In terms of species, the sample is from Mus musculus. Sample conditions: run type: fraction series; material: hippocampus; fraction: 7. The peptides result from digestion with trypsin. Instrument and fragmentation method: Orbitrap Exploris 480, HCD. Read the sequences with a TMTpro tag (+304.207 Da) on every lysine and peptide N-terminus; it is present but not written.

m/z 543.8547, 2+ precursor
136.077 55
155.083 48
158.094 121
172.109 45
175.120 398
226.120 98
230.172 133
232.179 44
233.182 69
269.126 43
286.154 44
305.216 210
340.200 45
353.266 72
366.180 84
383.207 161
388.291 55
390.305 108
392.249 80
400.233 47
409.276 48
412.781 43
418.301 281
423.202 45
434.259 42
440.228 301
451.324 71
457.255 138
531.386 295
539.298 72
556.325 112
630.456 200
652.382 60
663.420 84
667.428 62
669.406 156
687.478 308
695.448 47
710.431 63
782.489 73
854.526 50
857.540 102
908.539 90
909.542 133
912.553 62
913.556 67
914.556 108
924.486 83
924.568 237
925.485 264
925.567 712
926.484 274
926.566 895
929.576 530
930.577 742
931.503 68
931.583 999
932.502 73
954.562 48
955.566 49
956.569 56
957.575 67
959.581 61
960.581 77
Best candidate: ILVGPQR
Confidence in the match: 0.99
Other possibilities: -
PTMs: only the fixed ones | Calculated mass: 1085.6882 Da | Precursor error: +6.1 ppm | Explained intensity: 29% | Bond coverage: 5 of 6 | Source protein: Fibroblast growth factor receptor 3 (Fgfr3, Q61851)
Annotation: 175.120 y_1, 400.233 y_3, 457.255 y_4, 556.325 y_5, 669.406 y_6, 418.301 b_1, 531.386 b_2, 630.456 b_3, 687.478 b_4, 158.094 y_1-NH3, 286.154 y_2-NH3, 383.207 y_3-NH3, 440.228 y_4-NH3, 539.298 y_5-NH3, 652.382 y_6-NH3, 390.305 a_1, 305.216 intact tag